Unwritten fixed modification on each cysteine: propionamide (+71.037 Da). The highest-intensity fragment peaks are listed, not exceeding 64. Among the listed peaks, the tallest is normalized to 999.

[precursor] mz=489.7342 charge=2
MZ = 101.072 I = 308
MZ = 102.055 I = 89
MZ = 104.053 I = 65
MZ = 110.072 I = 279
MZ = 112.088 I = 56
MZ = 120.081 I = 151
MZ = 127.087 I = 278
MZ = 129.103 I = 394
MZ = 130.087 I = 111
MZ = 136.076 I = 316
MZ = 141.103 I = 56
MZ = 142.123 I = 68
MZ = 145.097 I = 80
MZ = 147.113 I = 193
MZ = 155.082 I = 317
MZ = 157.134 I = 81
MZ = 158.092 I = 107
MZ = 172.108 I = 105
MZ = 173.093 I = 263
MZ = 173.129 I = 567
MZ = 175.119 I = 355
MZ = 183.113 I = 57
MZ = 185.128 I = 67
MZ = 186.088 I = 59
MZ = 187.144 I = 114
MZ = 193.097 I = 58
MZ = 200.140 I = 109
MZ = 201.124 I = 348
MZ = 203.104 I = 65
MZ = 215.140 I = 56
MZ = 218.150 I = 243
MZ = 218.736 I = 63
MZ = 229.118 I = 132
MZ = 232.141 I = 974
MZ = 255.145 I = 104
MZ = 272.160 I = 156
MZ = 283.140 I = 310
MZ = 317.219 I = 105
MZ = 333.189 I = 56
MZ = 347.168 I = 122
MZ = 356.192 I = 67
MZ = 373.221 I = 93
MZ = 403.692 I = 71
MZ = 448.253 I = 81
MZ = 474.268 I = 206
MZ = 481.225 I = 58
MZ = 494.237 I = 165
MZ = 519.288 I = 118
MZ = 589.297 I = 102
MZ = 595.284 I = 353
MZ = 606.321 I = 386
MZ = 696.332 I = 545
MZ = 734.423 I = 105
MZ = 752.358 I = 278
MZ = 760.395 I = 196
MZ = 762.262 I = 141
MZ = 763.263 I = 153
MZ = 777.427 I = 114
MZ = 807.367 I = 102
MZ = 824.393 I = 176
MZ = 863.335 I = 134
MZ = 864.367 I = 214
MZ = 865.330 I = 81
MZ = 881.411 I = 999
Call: PGQTTFDGR
Estimated confidence: high
Next best: none close
PTMs: none
Intensity explained: 46%
Bond coverage: 8 of 8
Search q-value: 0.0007
Observed mass: 977.454 Da
Stretches of unproven order: none
Matched peaks:
MZ = 101.072 I = 308 ion = immonium Q
MZ = 102.055 I = 89 ion = ?
MZ = 104.053 I = 65 ion = ?
MZ = 110.072 I = 279 ion = ?
MZ = 112.088 I = 56 ion = immonium R-17
MZ = 120.081 I = 151 ion = immonium F
MZ = 127.087 I = 278 ion = a2
MZ = 129.103 I = 394 ion = ?
MZ = 130.087 I = 111 ion = ?
MZ = 136.076 I = 316 ion = ?
MZ = 141.103 I = 56 ion = ?
MZ = 142.123 I = 68 ion = ?
MZ = 145.097 I = 80 ion = ?
MZ = 147.113 I = 193 ion = ?
MZ = 155.082 I = 317 ion = b2
MZ = 157.134 I = 81 ion = ?
MZ = 158.092 I = 107 ion = y1-17
MZ = 172.108 I = 105 ion = ?
MZ = 173.093 I = 263 ion = ?
MZ = 173.129 I = 567 ion = ?
MZ = 175.119 I = 355 ion = y1
MZ = 183.113 I = 57 ion = ?
MZ = 185.128 I = 67 ion = ?
MZ = 186.088 I = 59 ion = internal GQ
MZ = 187.144 I = 114 ion = ?
MZ = 193.097 I = 58 ion = ?
MZ = 200.140 I = 109 ion = ?
MZ = 201.124 I = 348 ion = ?
MZ = 203.104 I = 65 ion = internal TT
MZ = 215.140 I = 56 ion = ?
MZ = 218.150 I = 243 ion = ?
MZ = 218.736 I = 63 ion = ?
MZ = 229.118 I = 132 ion = ?
MZ = 232.141 I = 974 ion = y2
MZ = 255.145 I = 104 ion = a3
MZ = 272.160 I = 156 ion = ?
MZ = 283.140 I = 310 ion = b3
MZ = 317.219 I = 105 ion = ?
MZ = 333.189 I = 56 ion = ?
MZ = 347.168 I = 122 ion = y3
MZ = 356.192 I = 67 ion = ?
MZ = 373.221 I = 93 ion = ?
MZ = 403.692 I = 71 ion = y7-18(2+)
MZ = 448.253 I = 81 ion = ?
MZ = 474.268 I = 206 ion = ?
MZ = 481.225 I = 58 ion = precursor-17(2+)
MZ = 494.237 I = 165 ion = y4
MZ = 519.288 I = 118 ion = ?
MZ = 589.297 I = 102 ion = ?
MZ = 595.284 I = 353 ion = y5
MZ = 606.321 I = 386 ion = ?
MZ = 696.332 I = 545 ion = y6
MZ = 734.423 I = 105 ion = ?
MZ = 752.358 I = 278 ion = ?
MZ = 760.395 I = 196 ion = ?
MZ = 762.262 I = 141 ion = ?
MZ = 763.263 I = 153 ion = ?
MZ = 777.427 I = 114 ion = ?
MZ = 807.367 I = 102 ion = y7-17
MZ = 824.393 I = 176 ion = y7
MZ = 863.335 I = 134 ion = ?
MZ = 864.367 I = 214 ion = ?
MZ = 865.330 I = 81 ion = ?
MZ = 881.411 I = 999 ion = y8

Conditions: Enzyme: trypsin. Measurements were performed with Q Exactive as the instrument.